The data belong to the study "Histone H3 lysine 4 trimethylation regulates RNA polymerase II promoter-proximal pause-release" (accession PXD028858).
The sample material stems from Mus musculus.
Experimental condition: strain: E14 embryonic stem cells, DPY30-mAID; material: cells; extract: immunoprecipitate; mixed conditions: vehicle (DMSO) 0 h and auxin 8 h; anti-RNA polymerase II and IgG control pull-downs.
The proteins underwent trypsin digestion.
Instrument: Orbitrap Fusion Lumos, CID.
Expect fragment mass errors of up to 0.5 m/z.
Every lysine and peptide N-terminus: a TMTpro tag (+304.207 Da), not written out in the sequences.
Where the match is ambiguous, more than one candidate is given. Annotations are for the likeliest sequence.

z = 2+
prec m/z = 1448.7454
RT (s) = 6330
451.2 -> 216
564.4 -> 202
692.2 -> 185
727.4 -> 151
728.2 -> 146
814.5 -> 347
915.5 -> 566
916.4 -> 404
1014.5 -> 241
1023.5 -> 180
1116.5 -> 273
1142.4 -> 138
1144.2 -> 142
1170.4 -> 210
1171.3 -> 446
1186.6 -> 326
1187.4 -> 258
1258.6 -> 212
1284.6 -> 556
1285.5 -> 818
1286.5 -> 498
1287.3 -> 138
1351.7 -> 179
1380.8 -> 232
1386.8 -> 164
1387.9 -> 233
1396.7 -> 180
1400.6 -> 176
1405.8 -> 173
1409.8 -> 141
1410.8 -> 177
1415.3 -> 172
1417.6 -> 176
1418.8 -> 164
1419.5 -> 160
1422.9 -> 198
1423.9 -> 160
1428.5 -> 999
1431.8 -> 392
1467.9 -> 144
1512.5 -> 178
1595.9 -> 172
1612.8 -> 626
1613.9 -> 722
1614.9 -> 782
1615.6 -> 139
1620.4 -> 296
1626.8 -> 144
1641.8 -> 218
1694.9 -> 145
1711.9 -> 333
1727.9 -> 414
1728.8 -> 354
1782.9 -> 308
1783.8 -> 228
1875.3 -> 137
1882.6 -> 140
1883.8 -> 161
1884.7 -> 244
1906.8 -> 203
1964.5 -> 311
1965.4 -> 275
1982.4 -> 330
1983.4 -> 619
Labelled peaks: 451.2 y1+, 564.4 y2+, 692.2 b4+, 727.4 y3+, 814.5 y4+, 915.5 y5+, 916.4 y5+ isotope, 1014.5 y6+, 1023.5 b7+, 1186.6 y8+, 1187.4 y8+ isotope, 1284.6 b9+, 1386.8 y10+, 1595.9 y12-NH3+, 1612.8 y12+, 1613.9 y12+ isotope
Proposed sequence: EGNSPSFFNPEEAATVTSYLK (0.99)
Modifications: only the fixed ones | Chemical formula: C118[13C]14H200N26[15N]4O42 | Calculated monoisotopic mass: 2895.4787 Da | Bonds covered: 11 of 20 | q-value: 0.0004 | Protein's organism: Mus musculus | Neutral mass: 2895.476 Da | Residues whose order the peaks leave open: E1-S4, P5-F7, F8-N9, P10-E11, E12-A13, A14-T15